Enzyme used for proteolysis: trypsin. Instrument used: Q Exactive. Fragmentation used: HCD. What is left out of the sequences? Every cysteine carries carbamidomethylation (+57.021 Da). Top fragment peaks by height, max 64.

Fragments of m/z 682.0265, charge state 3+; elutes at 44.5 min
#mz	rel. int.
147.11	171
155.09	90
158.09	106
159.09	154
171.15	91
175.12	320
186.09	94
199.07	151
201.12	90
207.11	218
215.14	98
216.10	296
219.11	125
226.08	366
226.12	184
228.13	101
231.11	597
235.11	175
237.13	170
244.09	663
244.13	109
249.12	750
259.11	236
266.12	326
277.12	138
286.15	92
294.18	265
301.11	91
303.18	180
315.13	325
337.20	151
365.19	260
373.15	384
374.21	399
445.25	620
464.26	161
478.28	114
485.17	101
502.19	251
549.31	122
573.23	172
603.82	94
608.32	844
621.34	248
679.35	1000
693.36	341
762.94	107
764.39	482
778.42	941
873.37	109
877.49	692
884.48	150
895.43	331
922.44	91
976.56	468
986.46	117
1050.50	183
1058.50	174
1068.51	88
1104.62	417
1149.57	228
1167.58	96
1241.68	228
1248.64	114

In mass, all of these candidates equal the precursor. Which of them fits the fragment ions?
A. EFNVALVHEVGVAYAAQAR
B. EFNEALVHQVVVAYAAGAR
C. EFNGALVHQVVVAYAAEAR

Selected: B, EFNEALVHQVVVAYAAGAR.

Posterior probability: 0.99
Assignments: 158.09 [y(1)-NH3], 175.12 [y(1)], 207.11 [AY-CO internal], 216.10 [NE-CO internal], 226.08 [NE-H2O internal], 228.13 [QV internal], 235.11 [AY internal], 237.13 [VH internal], 244.09 [NE internal], 249.12 [a(2)], 259.11 [b(2)-H2O], 266.12 [HQ internal], 277.12 [b(2)], 286.15 [y(3)-NH3], 303.18 [y(3)], 315.13 [NEA internal], 365.19 [VHQ internal], 373.15 [b(3)-H2O], 374.21 [y(4)], 445.25 [y(5)], 464.26 [VHQV internal], 478.28 [LVHQ internal], 502.19 [b(4)-H2O], 573.23 [b(5)-H2O], 608.32 [y(6)], 621.34 [y(12)++], 679.35 [y(7)], 762.94 [y(15)++], 778.42 [y(8)], 877.49 [y(9)], 884.48 [y(17)++], 922.44 [b(8)-H2O], 976.56 [y(10)], 1050.50 [b(9)-H2O], 1068.51 [b(9)], 1104.62 [y(11)], 1149.57 [b(10)-H2O], 1167.58 [b(10)], 1241.68 [y(12)], 1248.64 [b(11)-H2O]